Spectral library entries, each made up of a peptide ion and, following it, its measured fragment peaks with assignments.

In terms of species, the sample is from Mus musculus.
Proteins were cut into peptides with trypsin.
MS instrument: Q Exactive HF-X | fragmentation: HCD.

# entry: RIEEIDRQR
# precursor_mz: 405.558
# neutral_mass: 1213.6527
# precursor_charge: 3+
peak_mz	Int.	label
84.045	652	immonium E-18
84.081	1621
86.097	3036	immonium L/I
129.102	2575
147.113	1128
157.134	1093
173.129	9999
175.119	1567	y1
201.123	1784
230.143	1802	y3^2
260.197	393
270.193	247	b2
272.172	2088
331.125	474
344.198	1054	y5^2
385.876	403
387.205	847
399.237	658	b3
399.883	1616	p-17^3
473.242	471	y7^2
508.286	779
513.278	518	internal-IDRQ
528.279	1312	b4
529.784	1090	y8^2
557.278	756	y4-17
608.325	4710
626.364	657
680.365	213
707.397	211
756.389	454	b6
Certainty: near certain, 99%